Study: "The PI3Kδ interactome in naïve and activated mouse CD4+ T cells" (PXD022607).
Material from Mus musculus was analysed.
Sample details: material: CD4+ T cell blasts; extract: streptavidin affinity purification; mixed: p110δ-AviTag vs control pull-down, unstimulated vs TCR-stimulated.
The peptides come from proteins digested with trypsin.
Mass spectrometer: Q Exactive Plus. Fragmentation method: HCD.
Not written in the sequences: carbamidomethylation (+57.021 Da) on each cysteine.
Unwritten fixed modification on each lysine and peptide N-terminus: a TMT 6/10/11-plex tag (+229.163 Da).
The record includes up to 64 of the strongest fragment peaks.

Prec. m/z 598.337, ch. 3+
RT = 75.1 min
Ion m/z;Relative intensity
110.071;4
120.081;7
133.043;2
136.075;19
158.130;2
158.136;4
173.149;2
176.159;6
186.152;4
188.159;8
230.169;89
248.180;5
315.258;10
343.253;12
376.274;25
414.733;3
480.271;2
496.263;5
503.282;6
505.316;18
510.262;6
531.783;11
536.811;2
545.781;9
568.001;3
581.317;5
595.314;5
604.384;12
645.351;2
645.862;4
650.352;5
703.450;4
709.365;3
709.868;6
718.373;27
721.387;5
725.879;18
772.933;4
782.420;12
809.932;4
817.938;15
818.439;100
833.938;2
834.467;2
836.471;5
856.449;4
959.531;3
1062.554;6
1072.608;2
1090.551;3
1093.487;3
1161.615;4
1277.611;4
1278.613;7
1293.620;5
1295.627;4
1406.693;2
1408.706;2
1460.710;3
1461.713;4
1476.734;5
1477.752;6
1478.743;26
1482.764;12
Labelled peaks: nothing assigned
Candidate peptides: not identified
Measured neutral mass: 1791.989 Da